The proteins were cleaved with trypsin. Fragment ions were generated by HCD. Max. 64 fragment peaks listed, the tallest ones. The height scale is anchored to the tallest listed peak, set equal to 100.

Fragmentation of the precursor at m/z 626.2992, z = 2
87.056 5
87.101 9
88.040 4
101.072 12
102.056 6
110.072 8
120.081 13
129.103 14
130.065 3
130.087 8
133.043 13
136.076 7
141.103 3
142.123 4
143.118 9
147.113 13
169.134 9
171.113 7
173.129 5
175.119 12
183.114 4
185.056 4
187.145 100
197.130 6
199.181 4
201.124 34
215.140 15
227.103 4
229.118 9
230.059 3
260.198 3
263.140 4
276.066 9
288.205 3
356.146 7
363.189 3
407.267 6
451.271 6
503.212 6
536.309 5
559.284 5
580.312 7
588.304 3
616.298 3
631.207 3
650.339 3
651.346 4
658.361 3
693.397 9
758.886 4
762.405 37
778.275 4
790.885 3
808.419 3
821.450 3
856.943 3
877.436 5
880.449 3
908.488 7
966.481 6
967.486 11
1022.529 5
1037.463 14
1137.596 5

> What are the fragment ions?
* 147.113 = y1 +K
* 260.198 = y2 +L
* 407.267 = y3 +F
* 536.309 = y4 +E
* 762.405 = y6 +PE
* 877.436 = y7 +D
* 1037.463 = y8 +C[+57.0215]
* 215.140 = b2 +TI
* 129.103 = y1-H2O
* 130.087 = y1-NH3
* 197.130 = b2-H2O
* 187.145 = a2
* 227.103 = internal-PE
* 276.066 = internal-C[+57.0215]D
* 356.146 = internal-PEE
* 503.212 = internal-PEEF
* 616.298 = internal-PEEFL
* 88.040 = imm. D
* 102.056 = imm. E
* 120.081 = imm. F
* 133.043 = imm. C(cam)

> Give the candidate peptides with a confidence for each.
TIC[+57.0215]DPEEFLK - almost certain

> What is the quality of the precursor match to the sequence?
We calculate m/z 626.2999, so the error is -1.2 ppm.